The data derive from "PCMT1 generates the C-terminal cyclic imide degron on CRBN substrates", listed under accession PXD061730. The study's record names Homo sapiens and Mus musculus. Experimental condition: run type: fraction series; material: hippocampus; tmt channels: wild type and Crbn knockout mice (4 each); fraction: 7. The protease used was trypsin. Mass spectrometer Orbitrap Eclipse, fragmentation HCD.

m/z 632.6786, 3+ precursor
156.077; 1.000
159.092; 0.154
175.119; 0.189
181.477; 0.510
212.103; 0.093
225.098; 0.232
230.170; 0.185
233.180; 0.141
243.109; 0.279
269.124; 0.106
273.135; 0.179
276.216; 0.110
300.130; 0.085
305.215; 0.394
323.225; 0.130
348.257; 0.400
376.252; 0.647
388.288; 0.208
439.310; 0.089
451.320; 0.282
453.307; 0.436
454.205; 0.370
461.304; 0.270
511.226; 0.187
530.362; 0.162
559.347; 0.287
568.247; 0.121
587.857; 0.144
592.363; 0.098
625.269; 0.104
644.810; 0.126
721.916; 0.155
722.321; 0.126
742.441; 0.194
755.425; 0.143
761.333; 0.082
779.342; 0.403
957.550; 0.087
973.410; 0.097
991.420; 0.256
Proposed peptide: (tmtpro)-APK(tmtpro)PDGPGGGPGGSH, 99%
PTMs: a TMTpro tag on the N-terminus and a TMTpro tag on K3 | Molecular formula: C70[13C]14H132N20[15N]4O25 | Precursor mass error: -0.4 ppm
Fragment matches: y1 156.077; internal GPG 212.103; y2-H2O 225.098; y2 243.109; internal GPGG 269.124; y3 300.130; tag ion 305.215; a1 348.257; b1 376.252; b3++ 453.307; y5 454.205; y6 511.226; internal PK(tmtpro) 530.362; b5++ 559.347; y7 568.247; b6++ 587.857; y8 625.269; b10++ 721.916; y9 722.321; internal PK(tmtpro)PD 742.441; y10-H2O 761.333; y10 779.342; y12-H2O 973.410; y12 991.420